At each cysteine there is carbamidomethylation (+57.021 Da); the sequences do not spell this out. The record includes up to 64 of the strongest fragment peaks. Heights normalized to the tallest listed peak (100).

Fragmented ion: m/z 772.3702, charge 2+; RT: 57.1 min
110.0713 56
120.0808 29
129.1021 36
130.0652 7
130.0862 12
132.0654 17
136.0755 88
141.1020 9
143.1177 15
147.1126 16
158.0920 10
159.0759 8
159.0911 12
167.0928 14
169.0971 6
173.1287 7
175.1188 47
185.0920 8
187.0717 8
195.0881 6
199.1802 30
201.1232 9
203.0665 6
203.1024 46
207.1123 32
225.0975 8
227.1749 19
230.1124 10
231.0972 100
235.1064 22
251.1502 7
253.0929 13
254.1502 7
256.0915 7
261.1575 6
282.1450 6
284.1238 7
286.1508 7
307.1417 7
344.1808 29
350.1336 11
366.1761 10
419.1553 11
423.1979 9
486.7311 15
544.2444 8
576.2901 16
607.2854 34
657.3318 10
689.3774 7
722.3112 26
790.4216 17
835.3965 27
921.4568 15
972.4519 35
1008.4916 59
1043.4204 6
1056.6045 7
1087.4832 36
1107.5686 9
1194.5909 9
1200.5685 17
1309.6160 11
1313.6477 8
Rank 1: YADSVSMTLSWQR [90%]
Modifications: none
Chemical formula: C67H102N18O22S
Precursor error: +7.9 ppm
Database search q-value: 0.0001
Protein match: Dihydroneopterin triphosphate 2'-epimerase (folX, P0AC21)
Protein positions: 108-120
Species: Escherichia coli
Neutral mass: 1542.726 Da
Residues the ladder does not order: Y1-A2, S10-Q12
Explained peaks: {"175.12": "y1 +R", "576.29": "y4 +SWQ", "689.38": "y5 +L", "790.42": "y6 +T", "921.46": "y7 +M", "1008.49": "y8 +S", "1107.57": "y9 +V", "1194.59": "y10 +S", "1309.62": "y11 +D", "235.11": "b2 +YA", "350.13": "b3 +D", "158.09": "y1-NH3", "286.15": "y2-NH3", "419.16": "b4-H2O", "207.11": "a2", "136.08": "imm(Y)", "159.09": "imm(W)"}

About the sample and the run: The analysed material came from Escherichia coli. Digestion of the proteins employed trypsin. Acquisition details: instrument Q Exactive, fragmentation HCD.